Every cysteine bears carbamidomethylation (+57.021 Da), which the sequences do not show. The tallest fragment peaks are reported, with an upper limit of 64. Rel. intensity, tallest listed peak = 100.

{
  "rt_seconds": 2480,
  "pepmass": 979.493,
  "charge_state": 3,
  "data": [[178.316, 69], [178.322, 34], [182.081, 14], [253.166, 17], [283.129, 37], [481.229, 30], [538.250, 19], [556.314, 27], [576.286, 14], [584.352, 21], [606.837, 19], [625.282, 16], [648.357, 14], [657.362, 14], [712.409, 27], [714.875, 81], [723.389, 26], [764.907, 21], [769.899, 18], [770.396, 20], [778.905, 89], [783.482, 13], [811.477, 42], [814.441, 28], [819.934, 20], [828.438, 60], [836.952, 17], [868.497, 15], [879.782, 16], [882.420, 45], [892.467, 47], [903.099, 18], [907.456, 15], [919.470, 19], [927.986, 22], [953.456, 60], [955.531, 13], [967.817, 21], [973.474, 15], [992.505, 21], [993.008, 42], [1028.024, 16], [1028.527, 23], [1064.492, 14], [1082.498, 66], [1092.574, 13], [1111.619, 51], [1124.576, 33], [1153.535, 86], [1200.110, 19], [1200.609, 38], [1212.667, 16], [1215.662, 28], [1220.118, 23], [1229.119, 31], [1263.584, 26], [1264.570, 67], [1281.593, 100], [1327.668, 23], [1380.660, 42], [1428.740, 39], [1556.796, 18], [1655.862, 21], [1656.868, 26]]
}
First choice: LREGKQVGSGVTTDQVQAEAKESGPTTY
Certainty: confident, 99%
Modifications: none; Molecular formula: C123H202N36O47; Calculated monoisotopic mass: 2935.4523 Da; Backbone bonds with an ion: 20 of 27; Observed mass: 2935.457 Da; Order taken from the database: L1-K5, G10-V11, K21-E22, P25-T26
Fragment matches:
182.081 → y1
253.166 → b2-NH3
283.129 → y2
481.229 → y4
538.250 → y5
556.314 → b11 2+
584.352 → b5
606.837 → b12 2+
625.282 → y6
648.357 → b13-H2O 2+
657.362 → b13 2+
712.409 → b6
714.875 → b14 2+
769.899 → b15-H2O 2+
770.396 → b15-NH3 2+
778.905 → b15 2+
783.482 → a7
811.477 → b7
828.438 → b16 2+
868.497 → b8
882.420 → y8
892.467 → b17 2+
919.470 → b18-NH3 2+
927.986 → b18 2+
953.456 → y9
955.531 → b9
992.505 → b19 2+
993.008 → b19 2+ M+1
1028.024 → b20 2+
1028.527 → b20 2+ M+1
1064.492 → y10-H2O
1082.498 → y10
1111.619 → b11
1153.535 → y11
1200.110 → b23 2+
1200.609 → b23 2+ M+1
1212.667 → b12
1220.118 → b24-NH3 2+
1263.584 → y12-H2O
1264.570 → y12-NH3
1281.593 → y12
1327.668 → b26 2+
1380.660 → y13
1428.740 → b14
1556.796 → b15
1655.862 → b16
1656.868 → b16 M+1

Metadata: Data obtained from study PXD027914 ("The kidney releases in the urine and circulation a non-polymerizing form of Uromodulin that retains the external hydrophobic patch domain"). Species of origin: Homo sapiens. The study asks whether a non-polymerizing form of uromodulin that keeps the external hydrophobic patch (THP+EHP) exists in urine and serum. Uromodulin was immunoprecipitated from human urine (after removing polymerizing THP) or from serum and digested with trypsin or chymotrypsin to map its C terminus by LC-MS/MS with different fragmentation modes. The sample: method: Orbitrap Fusion Lumos, chymotrypsin digest, EThcD. The peptides come from proteins digested with chymotrypsin. Ions fragmented via HCD.